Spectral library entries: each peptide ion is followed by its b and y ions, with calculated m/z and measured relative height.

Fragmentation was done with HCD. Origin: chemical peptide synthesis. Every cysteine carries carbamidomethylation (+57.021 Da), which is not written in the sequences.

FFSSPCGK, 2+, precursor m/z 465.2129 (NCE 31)
147.113 <0.02> y1
204.134 <0.07> y2
295.144 <0.14> b2
364.165 <0.13> y3
382.176 <0.01> b3
461.218 <0.96> y4
548.250 <0.20> y5
635.282 <1.00> y6
782.350 <0.22> y7

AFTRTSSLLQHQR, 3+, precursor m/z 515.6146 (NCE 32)
175.119 <0.23> y1
219.113 <0.10> b2
220.622 <0.19> y3++
303.178 <0.26> y2
341.193 <0.18> y5++
440.236 <0.69> y3
568.295 <1.00> y4
663.865 <0.41> y11++
681.379 <0.44> y5
737.400 <0.23> y12++
751.373 <0.58> b7
794.463 <0.04> y6
864.457 <0.86> b8
977.541 <0.31> b9
1105.600 <0.18> b10

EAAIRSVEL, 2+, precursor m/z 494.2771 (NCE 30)
132.102 <1.00> y1
201.087 <0.21> b2
261.145 <0.11> y2
272.124 <0.09> b3
364.208 <0.01> b7++
541.309 <0.04> b5
603.346 <0.43> y5
628.341 <0.07> b6
716.430 <0.33> y6
727.410 <0.29> b7
787.467 <0.75> y7
856.452 <0.39> b8
858.504 <0.11> y8

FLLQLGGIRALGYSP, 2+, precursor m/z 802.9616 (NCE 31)
116.071 <0.46> y1
203.103 <0.54> y2
261.160 <0.82> b2
374.244 <0.20> b3
499.811 <0.02> b9++
502.302 <0.18> b4
535.329 <0.03> b10++
615.386 <0.06> b5
620.382 <0.03> b12++
672.408 <0.01> b6
729.429 <0.02> b7
763.410 <0.12> y7
876.494 <0.09> y8
933.515 <0.17> y9
990.537 <1.00> y10
998.615 <0.05> b9
1069.652 <0.05> b10
1103.621 <0.61> y11
1182.736 <0.14> b11
1231.679 <0.34> y12
1239.757 <0.13> b12
1344.763 <0.21> y13
1402.821 <0.23> b13
1457.848 <0.01> y14
1489.853 <0.13> b14

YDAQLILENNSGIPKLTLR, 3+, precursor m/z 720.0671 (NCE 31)
175.119 <0.07> y1
279.098 <0.58> b2
288.203 <0.03> y2
350.135 <0.20> b3
364.245 <0.10> y6++
389.251 <0.13> y3
478.193 <0.20> b4
492.814 <0.03> y9++
502.335 <0.12> y4
549.835 <0.05> y10++
591.277 <0.18> b5
606.857 <0.23> y11++
630.430 <0.04> y5
671.378 <0.37> y12++
704.361 <0.06> b6
727.482 <1.00> y6
727.920 <0.84> y13++
784.462 <0.58> y14++
840.567 <0.05> y7
841.004 <0.32> y15++
897.588 <0.19> y8
905.033 <0.07> y16++
940.552 <0.07> y17++
984.620 <0.15> y9
998.065 <0.04> y18++
1098.663 <0.09> y10
1212.706 <0.11> y11
1341.749 <0.08> y12
1454.833 <0.04> y13

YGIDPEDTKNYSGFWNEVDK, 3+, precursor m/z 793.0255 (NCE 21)
221.092 <0.14> b2
334.176 <0.14> b3
449.203 <0.55> b4
648.791 <0.05> b11++
692.307 <0.05> b12++
790.373 <0.09> y6
794.352 <0.14> b14++
964.937 <1.00> y16++
994.463 <0.14> y8
1022.450 <0.50> y17++
1078.992 <0.09> y18++
1081.495 <0.09> y9
1107.503 <0.14> y19++

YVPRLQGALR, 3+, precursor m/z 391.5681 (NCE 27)
175.119 <0.03> y1
263.139 <0.03> b2
416.262 <0.01> y4
455.783 <1.00> y8++
505.317 <0.04> y9++
657.404 <0.02> y6

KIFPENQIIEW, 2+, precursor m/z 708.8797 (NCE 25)
205.097 <0.70> y1
242.186 <0.05> b2
334.140 <0.38> y2
389.255 <0.46> b3
429.229 <0.16> b7++
447.224 <0.12> y3
485.771 <0.19> b8++
542.313 <0.14> b9++
560.308 <0.02> y4
606.835 <0.16> b10++
615.350 <0.05> b5
688.366 <0.01> y5
857.452 <0.28> b7
970.536 <0.62> b8
1028.505 <0.30> y8
1083.620 <1.00> b9
1175.573 <0.04> y9
1212.662 <0.70> b10

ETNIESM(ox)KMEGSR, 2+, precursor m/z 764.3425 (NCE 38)
175.119 <0.48> y1
231.098 <0.45> b2
262.151 <0.12> y2
319.172 <0.97> y3
345.140 <1.00> b3
448.215 <0.55> y4
458.225 <0.12> b4
471.213 <0.30> y8++
535.734 <0.09> y9++
579.255 <1.00> y5
592.276 <0.09> y10++
707.350 <0.76> y6
854.386 <0.12> y7
941.418 <0.58> y8
1070.460 <0.70> y9
1183.545 <0.12> y10

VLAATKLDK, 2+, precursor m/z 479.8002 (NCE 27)
147.113 <0.15> y1
213.160 <0.33> b2
284.197 <0.08> b3
338.205 <0.03> y6++
355.234 <0.02> b4
373.724 <0.17> y7++
375.224 <0.02> y3
430.266 <0.28> y8++
503.319 <0.02> y4
604.366 <0.11> y5
675.404 <0.19> y6
746.441 <1.00> y7
812.488 <0.07> b8
859.525 <0.13> y8